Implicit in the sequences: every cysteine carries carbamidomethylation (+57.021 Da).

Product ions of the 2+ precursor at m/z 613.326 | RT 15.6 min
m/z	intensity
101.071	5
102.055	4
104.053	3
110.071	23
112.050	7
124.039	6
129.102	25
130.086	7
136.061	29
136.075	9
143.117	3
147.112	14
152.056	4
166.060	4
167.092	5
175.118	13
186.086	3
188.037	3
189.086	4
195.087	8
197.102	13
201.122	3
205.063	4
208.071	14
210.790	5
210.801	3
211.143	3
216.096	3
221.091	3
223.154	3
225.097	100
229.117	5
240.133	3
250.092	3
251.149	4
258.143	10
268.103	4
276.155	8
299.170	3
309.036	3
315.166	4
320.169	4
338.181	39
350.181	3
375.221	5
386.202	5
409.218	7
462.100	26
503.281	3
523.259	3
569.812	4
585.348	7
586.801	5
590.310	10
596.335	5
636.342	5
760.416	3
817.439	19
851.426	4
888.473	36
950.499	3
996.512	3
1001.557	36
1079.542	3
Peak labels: 101.071 = imm. Q; 102.055 = imm. E; 110.071 = imm. H; 129.102 = y1-H2O; 130.086 = y1-NH3; 147.112 = y1; 186.086 = internal-AGG; 197.102 = a2; 201.122 = internal-IS; 216.096 = internal-SQ; 223.154 = internal-HL-CO; 225.097 = b2; 229.117 = internal-VE; 251.149 = internal-HL; 258.143 = y2-H2O; 276.155 = y2; 299.170 = internal-LAGG; 315.166 = internal-SQV; 320.169 = b3-H2O; 338.181 = b3; 375.221 = y3; 386.202 = internal-GISQ; 409.218 = b4; 503.281 = y4; 523.259 = b6; 569.812 = y11(2+); 590.310 = y5; 636.342 = b7; 760.416 = y7; 817.439 = y8; 851.426 = b9; 888.473 = y9; 950.499 = b10; 1001.557 = y10; 1079.542 = b11
Candidate: SHLAGGISQVEK (confidence 99%)
Chemical formula: C52H88N16O18
Theoretical neutral mass: 1224.6463 Da
Matched intensity: 69%
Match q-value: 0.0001
Protein match: T-complex protein 1 subunit delta (LOC116287567, A0A6P8HBP9)
Residues: 231-242
Specificity: one end was not made by the enzyme
Order taken from the database: none

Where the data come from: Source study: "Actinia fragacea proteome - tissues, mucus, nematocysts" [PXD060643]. Sample: Actinia fragacea. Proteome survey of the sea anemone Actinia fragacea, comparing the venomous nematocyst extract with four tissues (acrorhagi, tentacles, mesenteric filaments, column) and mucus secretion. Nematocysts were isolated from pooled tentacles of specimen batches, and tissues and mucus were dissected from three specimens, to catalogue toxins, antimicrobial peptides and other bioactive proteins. The digestion used trypsin. Instrument = Q Exactive HF; fragmentation = HCD.